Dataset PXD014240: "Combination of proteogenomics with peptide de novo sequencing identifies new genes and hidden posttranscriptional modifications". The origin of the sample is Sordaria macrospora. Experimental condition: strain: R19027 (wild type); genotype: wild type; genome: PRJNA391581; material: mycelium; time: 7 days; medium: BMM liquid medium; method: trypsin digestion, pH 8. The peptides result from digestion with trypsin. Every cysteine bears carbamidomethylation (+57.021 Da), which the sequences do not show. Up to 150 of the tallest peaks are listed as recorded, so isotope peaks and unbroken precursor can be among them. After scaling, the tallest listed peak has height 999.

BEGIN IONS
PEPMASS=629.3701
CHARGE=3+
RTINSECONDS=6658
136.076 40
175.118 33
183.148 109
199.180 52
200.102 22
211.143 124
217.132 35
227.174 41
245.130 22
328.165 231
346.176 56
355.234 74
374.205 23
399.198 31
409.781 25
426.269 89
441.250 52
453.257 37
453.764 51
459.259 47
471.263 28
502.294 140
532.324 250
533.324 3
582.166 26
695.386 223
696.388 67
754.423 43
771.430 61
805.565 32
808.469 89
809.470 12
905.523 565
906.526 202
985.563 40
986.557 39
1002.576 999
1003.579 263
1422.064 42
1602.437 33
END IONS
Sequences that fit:
- ILQAPFTIPPLYPFIR (near certain)
PTMs: none | Molecular formula: C95H144N20O20 | Calculated monoisotopic mass: 1885.0866 Da | Explained intensity: 87% | Cleavages seen: 10 of 15 | Protein: Uncharacterized protein (SMACR_00261, A0A8S9A432) | Species: Sordaria macrospora | Observed mass: 1885.088 Da | Residues the ladder does not order: P5-T7, P13-I15
Interpreted peaks: 175.12 -> y1; 532.32 -> y4; 695.39 -> y5; 808.47 -> y6; 905.52 -> y7; 1002.58 -> y8; 227.17 -> b2; 355.23 -> b3; 426.27 -> b4; 771.43 -> b7; 754.42 -> b7-NH3; 199.18 -> a2; 183.15 -> internal IP-CO; 200.10 -> internal QA; 211.14 -> internal IP; 217.13 -> internal PF-CO; 245.13 -> internal PF; 328.17 -> internal PFT-H2O; 346.18 -> internal PFT; 374.21 -> internal PLY; 459.26 -> internal PFTI; 471.26 -> internal PPLY; 136.08 -> Y immonium; 533.32 -> y4 iso1; 696.39 -> y5 iso1; 809.47 -> y6 iso1; 906.53 -> y7 iso1; 1003.58 -> y8 iso1